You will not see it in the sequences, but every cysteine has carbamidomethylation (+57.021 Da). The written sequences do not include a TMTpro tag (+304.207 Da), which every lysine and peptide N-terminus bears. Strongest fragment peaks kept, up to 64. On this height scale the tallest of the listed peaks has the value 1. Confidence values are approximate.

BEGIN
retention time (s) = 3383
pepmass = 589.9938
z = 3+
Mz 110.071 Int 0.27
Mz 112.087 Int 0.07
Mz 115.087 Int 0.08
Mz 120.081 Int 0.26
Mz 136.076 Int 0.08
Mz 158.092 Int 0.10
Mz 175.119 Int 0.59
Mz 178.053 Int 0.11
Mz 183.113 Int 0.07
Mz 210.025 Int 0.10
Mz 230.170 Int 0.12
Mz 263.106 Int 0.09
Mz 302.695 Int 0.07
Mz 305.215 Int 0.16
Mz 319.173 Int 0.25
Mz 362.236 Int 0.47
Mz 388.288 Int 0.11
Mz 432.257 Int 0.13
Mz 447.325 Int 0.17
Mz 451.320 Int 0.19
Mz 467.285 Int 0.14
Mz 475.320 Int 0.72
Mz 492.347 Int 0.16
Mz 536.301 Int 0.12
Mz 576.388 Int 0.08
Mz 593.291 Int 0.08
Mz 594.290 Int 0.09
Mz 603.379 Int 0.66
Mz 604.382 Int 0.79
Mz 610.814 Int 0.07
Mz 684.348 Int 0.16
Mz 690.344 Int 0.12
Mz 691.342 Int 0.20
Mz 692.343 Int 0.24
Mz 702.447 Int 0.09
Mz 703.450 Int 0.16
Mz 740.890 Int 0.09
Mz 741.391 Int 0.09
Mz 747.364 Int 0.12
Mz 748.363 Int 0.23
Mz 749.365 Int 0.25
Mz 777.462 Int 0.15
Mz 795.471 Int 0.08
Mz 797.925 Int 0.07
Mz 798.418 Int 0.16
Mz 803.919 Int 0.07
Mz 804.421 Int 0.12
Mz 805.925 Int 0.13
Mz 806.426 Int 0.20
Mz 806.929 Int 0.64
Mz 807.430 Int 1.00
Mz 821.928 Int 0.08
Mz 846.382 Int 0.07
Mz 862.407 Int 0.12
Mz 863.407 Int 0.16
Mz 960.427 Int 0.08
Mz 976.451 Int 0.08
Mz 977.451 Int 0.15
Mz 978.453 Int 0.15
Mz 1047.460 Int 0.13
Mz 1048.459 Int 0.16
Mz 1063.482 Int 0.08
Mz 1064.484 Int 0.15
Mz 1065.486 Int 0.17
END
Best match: GSSPSDRGTAFIIR
Probability: 0.99
PTMs: only the fixed ones | Molecular formula: C70[13C]7H127N21[15N]2O24 | Calculated mass: 1766.9600 Da | Error: -0.2 ppm | Share of listed intensity explained: 20% | From protein: Cation-independent mannose-6-phosphate receptor (Igf2r, Q07113) | Species: Mus musculus | Measured neutral mass: 1766.960 Da
Ion assignments:
- 175.12: y1
- 777.46: y7
- 467.29: y8++
- 362.24: b1
- 536.30: b3
- 610.81: b10++
- 684.35: b11++
- 740.89: b12++
- 158.09: y1-NH3
- 112.09: imm R-NH3
- 120.08: imm F
- 305.22: whole tag
- 741.39: b12++ M+1

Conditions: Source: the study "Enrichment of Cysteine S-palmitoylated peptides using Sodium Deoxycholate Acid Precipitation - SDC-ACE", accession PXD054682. Species in the dataset: Acyrthosiphon pisum and Mus musculus. Experimental condition: material: tissue membrane protein fraction (pooled TMT mix of six tissues); tmt channels: kidney, heart, brain, liver, brown adipose tissue, white adipose tissue (2 replicates each), tissue mixture; extract: SDC-ACE enriched de-palmitoylated peptides; method: TMTpro labelling, high pH RP fractionation, Orbitrap Exploris 480, HCD; fraction: high pH fraction 04. Digest: trypsin. Fragmentation | HCD.